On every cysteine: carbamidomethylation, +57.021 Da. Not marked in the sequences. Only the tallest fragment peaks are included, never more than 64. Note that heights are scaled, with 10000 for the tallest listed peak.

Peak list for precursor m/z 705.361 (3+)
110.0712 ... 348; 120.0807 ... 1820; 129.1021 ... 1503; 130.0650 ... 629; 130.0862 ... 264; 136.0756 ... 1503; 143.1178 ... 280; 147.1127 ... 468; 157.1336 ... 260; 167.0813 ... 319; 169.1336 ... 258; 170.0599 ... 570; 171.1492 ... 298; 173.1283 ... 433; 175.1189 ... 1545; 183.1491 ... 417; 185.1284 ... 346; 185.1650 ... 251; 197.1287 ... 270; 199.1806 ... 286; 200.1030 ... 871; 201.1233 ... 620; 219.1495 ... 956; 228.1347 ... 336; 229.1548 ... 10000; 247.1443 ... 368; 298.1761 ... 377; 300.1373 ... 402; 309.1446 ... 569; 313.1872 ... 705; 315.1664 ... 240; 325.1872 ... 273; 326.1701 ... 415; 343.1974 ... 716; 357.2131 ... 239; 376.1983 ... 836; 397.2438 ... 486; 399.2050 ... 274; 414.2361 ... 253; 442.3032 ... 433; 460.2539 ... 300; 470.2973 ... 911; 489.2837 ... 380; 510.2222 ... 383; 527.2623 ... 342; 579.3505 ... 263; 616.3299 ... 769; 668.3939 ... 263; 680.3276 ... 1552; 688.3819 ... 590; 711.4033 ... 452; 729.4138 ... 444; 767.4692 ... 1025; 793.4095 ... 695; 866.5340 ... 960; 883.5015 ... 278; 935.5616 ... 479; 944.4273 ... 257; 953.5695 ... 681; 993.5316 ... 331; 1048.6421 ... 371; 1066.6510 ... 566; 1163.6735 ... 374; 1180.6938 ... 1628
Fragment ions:
y1 +K 147.1127
y4 +TM(ox)D 510.2222
y6 +GL 680.3276
y7 +I 793.4095
y9 +SL 993.5316
b2 +VF 247.1443
y1-H2O 129.1021
y1-NH3 130.0862
y6-CH4SO 616.3299
y7-CH4SO 729.4138
a2 219.1495
immonium F 120.0807
immonium Y 136.0756
Putative peptide: VFPMAVQYNASLIGLTM(ox)DK
Match confidence: 90%
Matched intensity: 24%
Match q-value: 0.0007
Neutral mass: 2113.061 Da
Order not shown by the fragments: V1-F2, P3-A10, S11-L12, G14-L15, T16-D18

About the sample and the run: The digest was prepared with trypsin. Instrument: Orbitrap Exploris 480; fragmentation: HCD.